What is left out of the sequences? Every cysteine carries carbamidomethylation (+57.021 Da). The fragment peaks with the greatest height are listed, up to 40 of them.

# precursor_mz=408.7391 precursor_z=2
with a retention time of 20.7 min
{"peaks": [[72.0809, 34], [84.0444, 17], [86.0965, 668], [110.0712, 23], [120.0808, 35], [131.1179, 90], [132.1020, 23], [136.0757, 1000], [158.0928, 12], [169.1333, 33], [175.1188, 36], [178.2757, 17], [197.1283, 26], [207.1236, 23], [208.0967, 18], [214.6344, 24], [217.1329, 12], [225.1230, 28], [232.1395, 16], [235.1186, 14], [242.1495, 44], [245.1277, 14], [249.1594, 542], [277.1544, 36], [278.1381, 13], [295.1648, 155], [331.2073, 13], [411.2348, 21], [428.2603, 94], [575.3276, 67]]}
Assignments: imm. L/I = 86.10, y4 = 428.26, y5 = 575.33, b2 = 242.15, y1 = 175.12, imm. F = 120.08, imm. V = 72.08, b2-NH3 = 225.12, y4^2 = 214.63, y4-NH3 = 411.23, imm. Q-NH3 = 84.04, y2 = 232.14, y3 = 331.21, y1-NH3 = 158.09
Peptide call: LQFPVGR
Confidence: probable, 85%
Modified residues: none; Formula: C38H61N11O9; Theoretical neutral mass: 815.4654 Da; Precursor mass error: -2.1 ppm; Explained intensity: 35%; Backbone bonds with an ion: 5 of 6; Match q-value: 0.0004; Residues whose order the peaks leave open: L1-Q2

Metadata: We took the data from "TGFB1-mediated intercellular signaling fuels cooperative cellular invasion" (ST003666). The origin of the sample is Homo sapiens. Conditioned media from leader and follower cultures; label-free LC-MS/MS proteomics on Orbitrap Fusion Lumos, searched against human UniProtKB/Swiss-Prot. Experimental condition: material: conditioned medium; strain: leader subpopulation. Enzyme used for proteolysis: trypsin. Mass spectrometer: Thermo Orbitrap Fusion Lumos Tribrid. Fragmentation method: HCD.